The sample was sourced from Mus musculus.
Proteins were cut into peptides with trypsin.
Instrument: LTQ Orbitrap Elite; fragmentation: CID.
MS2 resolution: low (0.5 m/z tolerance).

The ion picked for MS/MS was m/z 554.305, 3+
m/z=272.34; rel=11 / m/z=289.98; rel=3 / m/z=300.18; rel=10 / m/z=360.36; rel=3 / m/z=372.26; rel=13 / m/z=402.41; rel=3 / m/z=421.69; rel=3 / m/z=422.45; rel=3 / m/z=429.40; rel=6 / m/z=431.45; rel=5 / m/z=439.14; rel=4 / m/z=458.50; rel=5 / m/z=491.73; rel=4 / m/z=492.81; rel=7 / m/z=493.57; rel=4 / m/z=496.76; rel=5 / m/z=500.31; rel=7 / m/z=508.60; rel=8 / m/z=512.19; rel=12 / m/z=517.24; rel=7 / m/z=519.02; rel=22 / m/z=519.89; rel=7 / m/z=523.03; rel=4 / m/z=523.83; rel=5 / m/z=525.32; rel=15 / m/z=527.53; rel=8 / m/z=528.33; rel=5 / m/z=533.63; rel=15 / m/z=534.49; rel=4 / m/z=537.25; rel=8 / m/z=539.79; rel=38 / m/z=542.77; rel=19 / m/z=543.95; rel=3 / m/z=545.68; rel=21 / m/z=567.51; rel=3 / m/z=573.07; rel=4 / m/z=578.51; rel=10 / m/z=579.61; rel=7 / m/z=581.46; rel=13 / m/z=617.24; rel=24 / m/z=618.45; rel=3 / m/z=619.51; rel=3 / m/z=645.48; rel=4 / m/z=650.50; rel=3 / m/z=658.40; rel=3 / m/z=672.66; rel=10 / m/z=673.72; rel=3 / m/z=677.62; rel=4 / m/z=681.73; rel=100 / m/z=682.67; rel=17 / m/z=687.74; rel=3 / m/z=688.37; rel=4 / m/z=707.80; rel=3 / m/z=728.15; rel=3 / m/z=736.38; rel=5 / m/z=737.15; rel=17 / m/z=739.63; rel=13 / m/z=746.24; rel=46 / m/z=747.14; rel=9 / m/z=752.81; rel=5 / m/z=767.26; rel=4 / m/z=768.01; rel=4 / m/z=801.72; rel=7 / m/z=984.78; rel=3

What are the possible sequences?
  (+57.02)-IEEALGDKAVFAGRK | 85%

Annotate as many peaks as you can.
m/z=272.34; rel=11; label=? / m/z=289.98; rel=3; label=? / m/z=300.18; rel=10; label=b2+ / m/z=360.36; rel=3; label=y3+ / m/z=372.26; rel=13; label=? / m/z=402.41; rel=3; label=? / m/z=421.69; rel=3; label=? / m/z=422.45; rel=3; label=? / m/z=429.40; rel=6; label=? / m/z=431.45; rel=5; label=? / m/z=439.14; rel=4; label=? / m/z=458.50; rel=5; label=? / m/z=491.73; rel=4; label=? / m/z=492.81; rel=7; label=b9++ / m/z=493.57; rel=4; label=? / m/z=496.76; rel=5; label=? / m/z=500.31; rel=7; label=b4+ / m/z=508.60; rel=8; label=? / m/z=512.19; rel=12; label=? / m/z=517.24; rel=7; label=? / m/z=519.02; rel=22; label=? / m/z=519.89; rel=7; label=? / m/z=523.03; rel=4; label=? / m/z=523.83; rel=5; label=? / m/z=525.32; rel=15; label=? / m/z=527.53; rel=8; label=? / m/z=528.33; rel=5; label=? / m/z=533.63; rel=15; label=b10-H2O++ or b10-NH3++ / m/z=534.49; rel=4; label=? / m/z=537.25; rel=8; label=? / m/z=539.79; rel=38; label=? / m/z=542.77; rel=19; label=b10++ / m/z=543.95; rel=3; label=? / m/z=545.68; rel=21; label=? / m/z=567.51; rel=3; label=? / m/z=573.07; rel=4; label=? / m/z=578.51; rel=10; label=y5+ / m/z=579.61; rel=7; label=? / m/z=581.46; rel=13; label=y11++ / m/z=617.24; rel=24; label=y12++ / m/z=618.45; rel=3; label=? / m/z=619.51; rel=3; label=? / m/z=645.48; rel=4; label=? / m/z=650.50; rel=3; label=? / m/z=658.40; rel=3; label=? / m/z=672.66; rel=10; label=? / m/z=673.72; rel=3; label=? / m/z=677.62; rel=4; label=? / m/z=681.73; rel=100; label=y13++ / m/z=682.67; rel=17; label=? / m/z=687.74; rel=3; label=? / m/z=688.37; rel=4; label=? / m/z=707.80; rel=3; label=? / m/z=728.15; rel=3; label=? / m/z=736.38; rel=5; label=? / m/z=737.15; rel=17; label=? / m/z=739.63; rel=13; label=? / m/z=746.24; rel=46; label=y14++ / m/z=747.14; rel=9; label=? / m/z=752.81; rel=5; label=? / m/z=767.26; rel=4; label=? / m/z=768.01; rel=4; label=? / m/z=801.72; rel=7; label=? / m/z=984.78; rel=3; label=?